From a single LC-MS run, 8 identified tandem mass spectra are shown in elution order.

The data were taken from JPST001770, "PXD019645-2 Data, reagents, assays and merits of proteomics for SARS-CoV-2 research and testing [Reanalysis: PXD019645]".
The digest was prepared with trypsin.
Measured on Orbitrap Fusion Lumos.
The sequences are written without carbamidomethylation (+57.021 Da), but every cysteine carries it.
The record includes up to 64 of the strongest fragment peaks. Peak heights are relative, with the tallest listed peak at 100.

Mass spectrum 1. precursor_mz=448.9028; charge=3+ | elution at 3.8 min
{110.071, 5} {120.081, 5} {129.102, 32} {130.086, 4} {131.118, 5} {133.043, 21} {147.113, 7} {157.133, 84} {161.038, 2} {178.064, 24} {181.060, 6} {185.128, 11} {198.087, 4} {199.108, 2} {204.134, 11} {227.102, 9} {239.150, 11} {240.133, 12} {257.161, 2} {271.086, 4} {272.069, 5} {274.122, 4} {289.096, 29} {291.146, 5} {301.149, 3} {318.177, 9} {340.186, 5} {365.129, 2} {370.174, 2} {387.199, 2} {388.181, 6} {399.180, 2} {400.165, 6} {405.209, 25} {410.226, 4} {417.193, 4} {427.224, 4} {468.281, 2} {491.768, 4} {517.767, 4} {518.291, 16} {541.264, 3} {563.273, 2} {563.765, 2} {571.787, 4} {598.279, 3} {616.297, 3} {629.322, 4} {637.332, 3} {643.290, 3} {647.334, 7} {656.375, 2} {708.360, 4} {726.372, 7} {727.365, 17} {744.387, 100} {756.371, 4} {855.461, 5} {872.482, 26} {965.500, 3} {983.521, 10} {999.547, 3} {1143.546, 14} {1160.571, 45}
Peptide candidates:
1. ALCQKPEISNGK - high
Share of listed intensity explained: 80% | Cleavages seen: 10 of 11 | Residues whose order the peaks leave open: C3-Q4
Interpreted peaks: y1-H2O+ 129.102, y1-NH3+ 130.086, imm. C(cam) 133.043, y1+ 147.113, a2+ 157.133, b2+ 185.128, internal-PE-CO 199.108, y2+ 204.134, internal-PE 227.102, internal-QK 257.161, internal-LC 274.122, internal-CQ 289.096, y3-NH3+ 301.149, y3+ 318.177, internal-PEI 340.186, y4-H2O+ 387.199, y4-NH3+ 388.181, y4+ 405.209, internal-CQK 417.193, internal-KPEI 468.281, y9-H2O++ 491.768, y5+ 518.291, internal-PEISN 541.264, y10-H2O++ 571.787, internal-PEISNG 598.279, y6-H2O+ 629.322, y11++ 637.332, y6+ 647.334, y7-H2O+ 726.372, y7-NH3+ 727.365, y7+ 744.387, y8-NH3+ 855.461, y8+ 872.482, y9-NH3+ 983.521, y10-NH3+ 1143.546, y10+ 1160.571

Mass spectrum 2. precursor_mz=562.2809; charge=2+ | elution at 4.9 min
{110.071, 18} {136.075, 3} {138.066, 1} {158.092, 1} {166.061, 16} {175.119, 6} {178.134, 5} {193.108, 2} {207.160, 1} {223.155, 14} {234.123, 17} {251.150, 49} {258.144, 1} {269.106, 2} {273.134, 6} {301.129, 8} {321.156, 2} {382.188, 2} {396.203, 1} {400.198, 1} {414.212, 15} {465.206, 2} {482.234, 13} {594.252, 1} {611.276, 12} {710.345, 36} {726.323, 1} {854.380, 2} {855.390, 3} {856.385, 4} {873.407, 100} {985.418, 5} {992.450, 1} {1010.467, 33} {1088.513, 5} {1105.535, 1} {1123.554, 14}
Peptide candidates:
1. LHYVEGSYR - high
Share of listed intensity explained: 85% | Cleavages seen: 6 of 8 | Residues whose order the peaks leave open: G6-Y8
Interpreted peaks: imm. H 110.071, imm. Y 136.075, y1-NH3+ 158.092, y1+ 175.119, a2+ 223.155, b2+ 251.150, internal-HY-CO 273.134, internal-HY 301.129, y2-NH3+ 321.156, b3-H2O+ 396.203, internal-HYV 400.198, b3+ 414.212, y4-NH3+ 465.206, y4+ 482.234, y5-NH3+ 594.252, y5+ 611.276, y6+ 710.345, y7-H2O+ 855.390, y7-NH3+ 856.385, y7+ 873.407, y8-H2O+ 992.450, y8+ 1010.467, prec+ 1123.554

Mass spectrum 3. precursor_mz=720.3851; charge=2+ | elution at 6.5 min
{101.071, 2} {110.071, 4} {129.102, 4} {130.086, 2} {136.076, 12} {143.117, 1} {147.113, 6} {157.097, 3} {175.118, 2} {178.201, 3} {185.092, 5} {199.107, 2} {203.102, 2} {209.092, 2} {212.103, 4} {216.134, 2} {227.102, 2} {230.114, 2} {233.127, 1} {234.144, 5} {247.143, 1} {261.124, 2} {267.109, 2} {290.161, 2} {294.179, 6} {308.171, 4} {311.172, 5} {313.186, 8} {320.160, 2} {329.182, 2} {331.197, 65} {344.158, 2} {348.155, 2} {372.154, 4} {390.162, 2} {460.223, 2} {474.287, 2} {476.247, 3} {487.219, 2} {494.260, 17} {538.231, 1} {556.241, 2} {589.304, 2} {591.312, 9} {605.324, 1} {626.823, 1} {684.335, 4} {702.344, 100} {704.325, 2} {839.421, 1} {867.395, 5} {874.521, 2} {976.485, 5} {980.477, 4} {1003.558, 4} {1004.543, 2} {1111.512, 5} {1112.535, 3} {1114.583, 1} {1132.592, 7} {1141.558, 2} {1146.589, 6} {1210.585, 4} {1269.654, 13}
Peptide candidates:
1. AVHEEIRPVDFK - high
Share of listed intensity explained: 16% | Cleavages seen: 7 of 11 | Residues whose order the peaks leave open: A1-V2, I6-R7, P8-D10
Interpreted peaks: imm. H 110.071, y1-H2O+ 129.102, y1-NH3+ 130.086, a2+ 143.117, y1+ 147.113, b3-H2O+ 290.161, y2+ 294.179, b3+ 308.171, y5+ 605.324, y10-NH3++ 626.823, y7+ 874.521, y8+ 1003.558, y9-H2O+ 1114.583, y9+ 1132.592, b10+ 1146.589, y10+ 1269.654

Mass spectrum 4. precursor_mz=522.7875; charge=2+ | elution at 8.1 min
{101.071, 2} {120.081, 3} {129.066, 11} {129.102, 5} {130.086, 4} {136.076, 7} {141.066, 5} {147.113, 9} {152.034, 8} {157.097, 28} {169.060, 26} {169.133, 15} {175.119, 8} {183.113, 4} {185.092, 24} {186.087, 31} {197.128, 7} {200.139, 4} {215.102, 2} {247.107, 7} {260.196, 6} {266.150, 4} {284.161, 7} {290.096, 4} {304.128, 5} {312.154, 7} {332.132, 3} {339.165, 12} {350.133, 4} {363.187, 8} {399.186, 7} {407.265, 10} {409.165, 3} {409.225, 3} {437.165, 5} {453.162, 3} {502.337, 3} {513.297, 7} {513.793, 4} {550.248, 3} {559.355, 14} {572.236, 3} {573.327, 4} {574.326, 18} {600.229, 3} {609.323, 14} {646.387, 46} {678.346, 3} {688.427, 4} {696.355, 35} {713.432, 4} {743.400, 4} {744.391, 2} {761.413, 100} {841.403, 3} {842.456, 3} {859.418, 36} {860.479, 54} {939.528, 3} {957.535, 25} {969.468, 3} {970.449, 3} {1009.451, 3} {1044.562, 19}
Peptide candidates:
1. SPVDSGTILR - high
Share of listed intensity explained: 53% | Cleavages seen: 7 of 9 | Residues whose order the peaks leave open: T7-L9
Interpreted peaks: a2+ 157.097, internal-PV-CO 169.133, y1+ 175.119, b2+ 185.092, internal-PV 197.128, internal-VD 215.102, b3-H2O+ 266.150, b3+ 284.161, internal-PVD 312.154, b4+ 399.186, y4+ 502.337, y5+ 559.355, y6+ 646.387, y7-H2O+ 743.400, y7-NH3+ 744.391, y7+ 761.413, y8+ 860.479, y9-H2O+ 939.528, y9+ 957.535, prec+ 1044.562

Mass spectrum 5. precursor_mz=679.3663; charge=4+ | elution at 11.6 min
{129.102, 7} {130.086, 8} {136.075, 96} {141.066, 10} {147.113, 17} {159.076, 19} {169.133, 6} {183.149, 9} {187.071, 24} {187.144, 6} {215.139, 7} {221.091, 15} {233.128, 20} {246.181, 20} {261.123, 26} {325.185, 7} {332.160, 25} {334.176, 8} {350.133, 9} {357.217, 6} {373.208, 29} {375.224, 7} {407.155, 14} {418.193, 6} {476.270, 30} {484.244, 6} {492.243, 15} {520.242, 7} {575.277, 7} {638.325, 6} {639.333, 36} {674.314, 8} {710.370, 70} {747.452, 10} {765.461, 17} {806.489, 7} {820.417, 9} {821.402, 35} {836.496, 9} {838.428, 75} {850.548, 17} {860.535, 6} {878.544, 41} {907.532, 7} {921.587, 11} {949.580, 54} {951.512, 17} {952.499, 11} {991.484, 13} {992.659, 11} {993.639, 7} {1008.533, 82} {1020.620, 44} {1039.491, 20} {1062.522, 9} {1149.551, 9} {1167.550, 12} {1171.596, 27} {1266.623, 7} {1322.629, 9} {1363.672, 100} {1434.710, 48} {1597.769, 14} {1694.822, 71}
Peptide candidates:
1. LTLRPPSLAAPYAPVQSWQHQPEK - high
Share of listed intensity explained: 54% | Cleavages seen: 14 of 23 | Residues whose order the peaks leave open: L1-T2, L3-S7, S17-Q19, H20-Q21, P22-E23
Interpreted peaks: y1-H2O+ 129.102, y1-NH3+ 130.086, imm. Y 136.075, y1+ 147.113, a2+ 187.144, b2+ 215.139, internal-PY-CO 233.128, internal-PY 261.123, internal-PVQ 325.185, internal-APY 332.160, y3+ 373.208, y4-NH3+ 484.244, y9-H2O++ 575.277, y5+ 638.325, b7-H2O+ 747.452, b7+ 765.461, a8+ 850.548, b8-H2O+ 860.535, b8+ 878.544, a9+ 921.587, b9+ 949.580, b10+ 1020.620, y8+ 1039.491, y9-H2O+ 1149.551, y9+ 1167.550, y10+ 1266.623, y11+ 1363.672, y12+ 1434.710, y13+ 1597.769, y14+ 1694.822

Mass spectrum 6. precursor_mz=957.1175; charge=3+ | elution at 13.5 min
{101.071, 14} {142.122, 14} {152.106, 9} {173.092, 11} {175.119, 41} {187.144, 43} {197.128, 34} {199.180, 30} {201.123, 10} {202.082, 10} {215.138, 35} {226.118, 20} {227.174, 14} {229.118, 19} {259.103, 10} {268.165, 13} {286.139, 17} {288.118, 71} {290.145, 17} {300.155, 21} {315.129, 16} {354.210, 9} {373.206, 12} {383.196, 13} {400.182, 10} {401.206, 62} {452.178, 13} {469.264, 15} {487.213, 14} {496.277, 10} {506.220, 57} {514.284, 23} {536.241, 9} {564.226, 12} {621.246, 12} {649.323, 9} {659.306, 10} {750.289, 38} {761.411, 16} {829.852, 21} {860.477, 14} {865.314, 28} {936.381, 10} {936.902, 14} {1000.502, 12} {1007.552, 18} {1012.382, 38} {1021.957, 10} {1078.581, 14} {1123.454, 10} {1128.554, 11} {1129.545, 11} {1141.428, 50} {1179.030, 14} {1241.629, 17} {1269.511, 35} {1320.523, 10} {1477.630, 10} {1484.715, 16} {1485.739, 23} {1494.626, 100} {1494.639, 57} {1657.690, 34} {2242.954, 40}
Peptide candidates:
1. ITADLLSNGIDVYPQKEFDEDSEDR - high
Share of listed intensity explained: 66% | Cleavages seen: 15 of 24 | Residues whose order the peaks leave open: I1-T2, A3-D4, S7-V12, P14-Q15, S22-E23
Interpreted peaks: imm. Q 101.071, internal-TA 173.092, y1+ 175.119, a2+ 187.144, b2-H2O+ 197.128, internal-LL-CO 199.180, internal-LS 201.123, internal-SN 202.082, b2+ 215.138, internal-PQ 226.118, internal-LL 227.174, internal-DL 229.118, internal-SNG 259.103, b3-H2O+ 268.165, internal-GID 286.139, internal-TAD 288.118, y2+ 290.145, internal-ADL 300.155, internal-PQK 354.210, a4+ 373.206, internal-NGID 400.182, b4+ 401.206, b5-H2O+ 496.277, y4+ 506.220, b5+ 514.284, y5+ 621.246, y6+ 750.289, y7+ 865.314, y8+ 1012.382, y9+ 1141.428, y10+ 1269.511, y12+ 1494.639, y13+ 1657.690, y19+ 2242.954

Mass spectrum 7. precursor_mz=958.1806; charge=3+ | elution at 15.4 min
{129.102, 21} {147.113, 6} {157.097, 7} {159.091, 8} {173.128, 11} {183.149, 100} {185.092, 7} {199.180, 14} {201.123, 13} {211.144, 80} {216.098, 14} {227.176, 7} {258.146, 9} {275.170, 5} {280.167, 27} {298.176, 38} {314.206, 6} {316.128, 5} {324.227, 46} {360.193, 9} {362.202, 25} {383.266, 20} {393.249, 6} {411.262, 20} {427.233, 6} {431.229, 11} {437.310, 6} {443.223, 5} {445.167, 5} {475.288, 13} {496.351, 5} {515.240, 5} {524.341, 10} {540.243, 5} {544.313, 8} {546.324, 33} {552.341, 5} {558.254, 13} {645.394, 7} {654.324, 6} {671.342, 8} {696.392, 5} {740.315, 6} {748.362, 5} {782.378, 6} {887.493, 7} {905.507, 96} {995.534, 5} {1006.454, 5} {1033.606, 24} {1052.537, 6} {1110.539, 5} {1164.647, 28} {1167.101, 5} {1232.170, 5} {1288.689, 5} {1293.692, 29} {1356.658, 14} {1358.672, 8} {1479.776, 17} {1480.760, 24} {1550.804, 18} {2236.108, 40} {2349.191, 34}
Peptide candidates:
1. ISPIIIDNTNLQAWEMKPYVALSQK - high
Share of listed intensity explained: 87% | Cleavages seen: 17 of 24 | Residues whose order the peaks leave open: I1-S2, D7-Q12, P18-Y19
Interpreted peaks: y1-H2O+ 129.102, y1+ 147.113, internal-SP-CO 157.097, imm. W 159.091, a2+ 173.128, internal-PI-CO 183.149, internal-SP 185.092, internal-II-CO 199.180, b2+ 201.123, internal-PI 211.144, internal-NT 216.098, internal-II 227.176, y2-NH3+ 258.146, y2+ 275.170, b3-H2O+ 280.167, b3+ 298.176, internal-WE 316.128, internal-PII 324.227, internal-PYV 360.193, y3+ 362.202, a4+ 383.266, b4-H2O+ 393.249, b4+ 411.262, internal-NLQA 427.233, internal-PYVA 431.229, internal-PIII 437.310, internal-NTNL 443.223, internal-DNTN 445.167, y4+ 475.288, a5+ 496.351, b5+ 524.341, internal-PYVAL 544.313, y5+ 546.324, internal-PIIID 552.341, y6+ 645.394, y8-H2O+ 887.493, y8+ 905.507, y9+ 1033.606, y18-NH3++ 1052.537, y10+ 1164.647, y11+ 1293.692, y12+ 1479.776, y13+ 1550.804, y19+ 2236.108, y20+ 2349.191

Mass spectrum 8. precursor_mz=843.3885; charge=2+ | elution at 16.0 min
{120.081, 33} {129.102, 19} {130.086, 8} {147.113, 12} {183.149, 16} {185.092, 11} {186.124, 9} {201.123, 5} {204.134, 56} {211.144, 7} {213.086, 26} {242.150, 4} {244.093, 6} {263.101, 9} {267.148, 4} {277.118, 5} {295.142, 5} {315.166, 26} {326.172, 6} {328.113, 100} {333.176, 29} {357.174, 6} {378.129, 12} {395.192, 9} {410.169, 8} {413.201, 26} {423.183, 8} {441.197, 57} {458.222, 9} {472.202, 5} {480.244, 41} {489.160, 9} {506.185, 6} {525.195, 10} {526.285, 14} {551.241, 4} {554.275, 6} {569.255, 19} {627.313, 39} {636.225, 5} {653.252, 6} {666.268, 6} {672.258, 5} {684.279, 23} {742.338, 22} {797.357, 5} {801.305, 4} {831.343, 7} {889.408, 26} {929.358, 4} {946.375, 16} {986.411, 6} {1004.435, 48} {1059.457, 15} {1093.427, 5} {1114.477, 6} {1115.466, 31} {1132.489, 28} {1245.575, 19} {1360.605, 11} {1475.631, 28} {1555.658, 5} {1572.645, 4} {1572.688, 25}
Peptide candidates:
1. LPDDLQDFDFFEGK - high
Share of listed intensity explained: 90% | Cleavages seen: 13 of 13 | Residues whose order the peaks leave open: none
Interpreted peaks: imm. F 120.081, y1-H2O+ 129.102, y1-NH3+ 130.086, y1+ 147.113, a2+ 183.149, internal-PD-CO 185.092, y2-H2O+ 186.124, y2+ 204.134, b2+ 211.144, internal-PD 213.086, internal-LQ 242.150, internal-QD 244.093, internal-DF 263.101, internal-FF-CO 267.148, internal-FE 277.118, internal-FF 295.142, y3-H2O+ 315.166, b3+ 326.172, internal-PDD 328.113, y3+ 333.176, internal-DLQ 357.174, internal-DFD 378.129, internal-FDF 410.169, a4+ 413.201, b4-H2O+ 423.183, b4+ 441.197, internal-DDLQ 472.202, y4+ 480.244, internal-QDFD 506.185, internal-DFDF 525.195, a5+ 526.285, b5+ 554.275, internal-PDDLQ 569.255, y5+ 627.313, internal-PDDLQD 684.279, y6+ 742.338, y7+ 889.408, y8+ 1004.435, b9+ 1059.457, y9-H2O+ 1114.477, y9-NH3+ 1115.466, y9+ 1132.489, y10+ 1245.575, y11+ 1360.605, y12+ 1475.631, y13-NH3+ 1555.658, y13+ 1572.688